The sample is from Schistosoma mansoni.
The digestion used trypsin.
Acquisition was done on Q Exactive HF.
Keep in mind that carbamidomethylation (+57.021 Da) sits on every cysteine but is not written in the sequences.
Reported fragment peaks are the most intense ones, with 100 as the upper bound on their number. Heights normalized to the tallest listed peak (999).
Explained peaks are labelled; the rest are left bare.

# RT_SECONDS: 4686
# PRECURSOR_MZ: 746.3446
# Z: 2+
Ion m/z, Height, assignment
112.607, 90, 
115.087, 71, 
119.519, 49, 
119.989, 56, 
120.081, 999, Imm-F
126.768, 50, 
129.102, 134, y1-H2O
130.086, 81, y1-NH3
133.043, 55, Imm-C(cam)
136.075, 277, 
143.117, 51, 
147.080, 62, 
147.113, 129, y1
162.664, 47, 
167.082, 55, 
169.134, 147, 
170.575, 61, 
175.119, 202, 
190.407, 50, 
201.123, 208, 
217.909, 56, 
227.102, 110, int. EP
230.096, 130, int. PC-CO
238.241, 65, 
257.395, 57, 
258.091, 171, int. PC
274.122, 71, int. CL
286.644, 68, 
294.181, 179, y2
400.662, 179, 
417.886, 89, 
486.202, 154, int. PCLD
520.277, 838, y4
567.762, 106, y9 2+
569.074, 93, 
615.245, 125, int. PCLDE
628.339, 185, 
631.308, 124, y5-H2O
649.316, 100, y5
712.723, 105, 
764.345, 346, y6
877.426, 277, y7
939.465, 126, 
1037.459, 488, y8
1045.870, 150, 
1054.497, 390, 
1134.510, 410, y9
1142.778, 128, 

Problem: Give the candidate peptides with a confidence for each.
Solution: (-17.03)-QVFPCLDEPEFK
Confidence: confident
Could also be: none close

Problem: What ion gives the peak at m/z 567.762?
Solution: m/z 567.762 is y9 2+: the last 9 residues (PCLDEPEFK), charge 2+.

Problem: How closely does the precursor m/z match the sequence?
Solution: The deviation from the calculated m/z of 746.3449 is -0.3 ppm.

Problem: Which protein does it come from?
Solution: Aminopeptidase (A0A3Q0KJ48), residues 134 to 145.